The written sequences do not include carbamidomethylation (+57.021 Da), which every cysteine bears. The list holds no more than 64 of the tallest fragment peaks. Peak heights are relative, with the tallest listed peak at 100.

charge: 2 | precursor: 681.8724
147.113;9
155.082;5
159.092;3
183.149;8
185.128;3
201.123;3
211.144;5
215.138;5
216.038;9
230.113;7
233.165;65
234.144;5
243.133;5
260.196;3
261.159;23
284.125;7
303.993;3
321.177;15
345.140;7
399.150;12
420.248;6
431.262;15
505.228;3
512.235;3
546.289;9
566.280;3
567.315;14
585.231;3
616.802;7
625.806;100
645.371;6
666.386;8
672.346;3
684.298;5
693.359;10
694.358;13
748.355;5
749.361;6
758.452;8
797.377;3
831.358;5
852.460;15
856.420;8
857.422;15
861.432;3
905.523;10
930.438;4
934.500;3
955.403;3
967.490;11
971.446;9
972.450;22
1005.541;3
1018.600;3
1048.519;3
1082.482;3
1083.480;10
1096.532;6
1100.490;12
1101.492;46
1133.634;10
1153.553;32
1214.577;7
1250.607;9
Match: TQDLFLNGVSLR 90%
Modified residues: none
Molecular formula: C60H99N17O19
Monoisotopic mass: 1361.7303 Da
Mass error: -0.0 ppm
Bonds covered: 5 of 11
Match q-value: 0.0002
Residues whose order the peaks leave open: T1-Q2, N7-R12
Ions assigned:
567.315 → y10²⁺
1133.634 → y10
905.523 → y8
758.452 → y7
345.140 → b3
230.113 → b2
645.371 → y6
1018.600 → y9
Further peaks fit a co-eluting peptide: FLEDYFDGNLK [z=2] - y1 147.113, y2 260.196, b2 261.159, y4 431.262, b4 505.228, y5 546.289, y6 693.359, y7 856.420, y8 971.446, y9 1100.490

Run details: Sampled organism(s): Bos taurus. The sample: material: testes parenchyma. Digestion protease: trypsin. Mass spectrometer Q Exactive, fragmentation HCD.